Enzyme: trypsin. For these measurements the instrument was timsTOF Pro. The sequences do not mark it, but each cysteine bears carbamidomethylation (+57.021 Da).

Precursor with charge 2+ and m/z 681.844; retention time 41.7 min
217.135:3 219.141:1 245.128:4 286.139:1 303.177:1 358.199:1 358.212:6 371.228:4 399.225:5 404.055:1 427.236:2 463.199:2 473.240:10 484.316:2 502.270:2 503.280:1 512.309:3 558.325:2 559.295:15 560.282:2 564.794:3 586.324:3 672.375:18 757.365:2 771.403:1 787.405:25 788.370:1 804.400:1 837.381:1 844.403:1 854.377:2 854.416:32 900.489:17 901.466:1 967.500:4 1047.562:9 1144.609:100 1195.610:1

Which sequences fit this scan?
1. SMPFIDLGAQQR (prob. 99%)

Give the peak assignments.
217.135 → int(PF-CO)
245.128 → int(PF)
286.139 → int(DLG)
303.177 → y2
358.212 → int(PFI)
399.225 → int(IDLG)
463.199 → b4
473.240 → int(PFID)
502.270 → y4
559.295 → y5
586.324 → int(PFIDL)
672.375 → y6
787.405 → y7
804.400 → b7
900.489 → y8
1047.562 → y9
1144.609 → y10